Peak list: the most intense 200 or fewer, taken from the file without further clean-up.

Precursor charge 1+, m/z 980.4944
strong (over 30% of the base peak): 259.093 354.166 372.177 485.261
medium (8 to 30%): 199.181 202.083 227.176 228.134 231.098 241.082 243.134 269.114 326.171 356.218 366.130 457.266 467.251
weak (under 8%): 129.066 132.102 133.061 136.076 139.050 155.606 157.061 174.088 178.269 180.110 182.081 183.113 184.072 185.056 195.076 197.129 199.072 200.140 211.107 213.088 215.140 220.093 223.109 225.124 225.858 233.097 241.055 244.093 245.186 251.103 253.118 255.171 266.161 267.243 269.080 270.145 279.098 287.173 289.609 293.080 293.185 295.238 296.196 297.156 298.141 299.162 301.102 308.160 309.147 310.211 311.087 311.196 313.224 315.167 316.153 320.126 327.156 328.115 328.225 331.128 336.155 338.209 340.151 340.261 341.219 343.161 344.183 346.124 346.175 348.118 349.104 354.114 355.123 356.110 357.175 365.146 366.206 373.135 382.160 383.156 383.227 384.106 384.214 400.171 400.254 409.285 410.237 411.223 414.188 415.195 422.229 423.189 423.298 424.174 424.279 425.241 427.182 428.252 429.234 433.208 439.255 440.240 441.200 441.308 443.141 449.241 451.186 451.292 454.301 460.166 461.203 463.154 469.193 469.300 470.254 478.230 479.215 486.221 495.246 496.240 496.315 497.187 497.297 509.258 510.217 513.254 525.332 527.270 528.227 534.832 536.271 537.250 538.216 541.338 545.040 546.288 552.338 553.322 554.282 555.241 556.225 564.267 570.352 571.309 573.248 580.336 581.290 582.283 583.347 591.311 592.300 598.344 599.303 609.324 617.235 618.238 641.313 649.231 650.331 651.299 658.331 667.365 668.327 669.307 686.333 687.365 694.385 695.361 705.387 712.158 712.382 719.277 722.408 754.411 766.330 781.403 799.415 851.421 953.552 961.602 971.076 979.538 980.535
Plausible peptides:
- EEILLNSY 99%
Modified residues: none
Formula: C44H69N9O16
Theoretical neutral mass: 979.4862 Da
Mass error: +0.9 ppm
Explained intensity: 64%
Stretches of unproven order: none
Peak identities: [(372.177, "b3"), (259.093, "b2"), (485.261, "b4"), (227.176, "IL internal"), (199.181, "IL-CO internal"), (202.083, "NS internal"), (228.134, "LN internal"), (467.251, "b4-H2O"), (243.134, "EI internal"), (356.218, "EIL internal"), (457.266, "a4"), (269.114, "y2"), (231.098, "a2"), (365.146, "y3-H2O"), (251.103, "y2-H2O"), (315.167, "LNS internal"), (341.219, "LLN internal"), (383.156, "y3"), (479.215, "y4-NH3"), (478.230, "y4-H2O"), (598.344, "b5"), (570.352, "a5"), (174.088, "NS-CO internal"), (592.300, "y5-NH3"), (344.183, "a3"), (338.209, "EIL-H2O internal"), (340.261, "ILL internal"), (215.140, "EI-CO internal"), (428.252, "LLNS internal"), (182.081, "y1"), (469.300, "EILL internal"), (297.156, "LNS-H2O internal"), (580.336, "b5-H2O"), (496.240, "y4"), (200.140, "LN-CO internal"), (225.124, "EI-H2O internal"), (705.387, "y6-NH3"), (136.076, "imm Y"), (609.324, "y5"), (591.311, "y5-H2O"), (799.415, "b7"), (781.403, "b7-H2O"), (454.301, "ILLN internal"), (695.361, "b6-NH3"), (184.072, "NS-H2O internal"), (712.382, "b6"), (722.408, "y6")]

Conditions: Sample origin: Homo sapiens. Sample conditions: clinical group: acute myeloid leukemia; extract: HLA-bound peptides (immunoprecipitation). Keep in mind that nobody digested this sample with a protease before measuring it. How were the ions fragmented? By HCD.